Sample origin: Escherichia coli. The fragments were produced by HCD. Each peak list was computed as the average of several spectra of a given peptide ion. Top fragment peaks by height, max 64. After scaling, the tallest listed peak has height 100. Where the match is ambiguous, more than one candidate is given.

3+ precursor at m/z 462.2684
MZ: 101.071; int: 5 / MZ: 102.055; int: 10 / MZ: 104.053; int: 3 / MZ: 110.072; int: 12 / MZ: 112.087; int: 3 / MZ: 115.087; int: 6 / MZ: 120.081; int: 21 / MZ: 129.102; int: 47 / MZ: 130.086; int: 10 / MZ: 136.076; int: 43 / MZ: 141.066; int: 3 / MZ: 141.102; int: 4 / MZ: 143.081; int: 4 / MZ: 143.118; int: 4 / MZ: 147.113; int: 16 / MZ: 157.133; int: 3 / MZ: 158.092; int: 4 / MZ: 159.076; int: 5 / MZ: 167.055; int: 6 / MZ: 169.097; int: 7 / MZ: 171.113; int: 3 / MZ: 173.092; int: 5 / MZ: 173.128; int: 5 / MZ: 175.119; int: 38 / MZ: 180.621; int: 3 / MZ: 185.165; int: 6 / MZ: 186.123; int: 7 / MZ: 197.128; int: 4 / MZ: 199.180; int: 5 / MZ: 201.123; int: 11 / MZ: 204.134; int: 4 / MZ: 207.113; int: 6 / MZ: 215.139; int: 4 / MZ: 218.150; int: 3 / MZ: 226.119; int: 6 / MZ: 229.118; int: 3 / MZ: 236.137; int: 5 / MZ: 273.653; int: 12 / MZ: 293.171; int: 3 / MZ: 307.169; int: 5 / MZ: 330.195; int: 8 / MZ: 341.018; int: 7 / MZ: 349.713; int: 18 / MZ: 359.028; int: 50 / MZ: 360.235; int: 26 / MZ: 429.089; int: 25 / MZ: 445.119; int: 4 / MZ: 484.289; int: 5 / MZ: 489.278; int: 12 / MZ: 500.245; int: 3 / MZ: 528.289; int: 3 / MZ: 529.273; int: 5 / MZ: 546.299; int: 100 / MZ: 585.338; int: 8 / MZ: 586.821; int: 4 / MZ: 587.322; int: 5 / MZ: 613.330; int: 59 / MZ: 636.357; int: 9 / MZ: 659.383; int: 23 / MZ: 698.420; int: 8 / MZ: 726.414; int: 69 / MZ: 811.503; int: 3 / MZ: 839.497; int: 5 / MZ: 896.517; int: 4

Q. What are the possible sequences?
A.
1) IVRDELLGEGKR: 0.99

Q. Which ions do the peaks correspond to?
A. 102.055 immonium E, 112.087 immonium R-NH3, 143.118 int. LG-CO, 158.092 y1-NH3, 171.113 int. LG, 175.119 y1, 180.621 y3^2+, 185.165 a2, 186.123 int. GK, 236.137 y4-H2O^2+, 273.653 y5^2+, 307.169 b5^2+, 330.195 y6^2+, 360.235 y3, 484.289 b4, 489.278 y4, 500.245 int. VRDE, 528.289 y5-H2O, 529.273 y5-NH3, 546.299 y5, 585.338 a5, 586.821 y10^2+, 587.322 y10^2+ isotope, 613.330 b5, 636.357 y11^2+, 659.383 y6, 698.420 a6, 726.414 b6, 811.503 a7, 839.497 b7, 896.517 b8

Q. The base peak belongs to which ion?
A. The annotation at m/z 546.299 is y5, which stands for the last 5 residues (GEGKR), charge 1+.

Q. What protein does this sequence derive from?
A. Probable pyridine nucleotide-disulfide oxidoreductase RclA (rclA, P77212), residues 309 to 320.

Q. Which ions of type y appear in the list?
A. y1, y3, y4, y5, y6, y10 and y11.

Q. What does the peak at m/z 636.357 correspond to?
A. m/z 636.357: y11^2+, the last 11 residues (VRDELLGEGKR), charge 2+.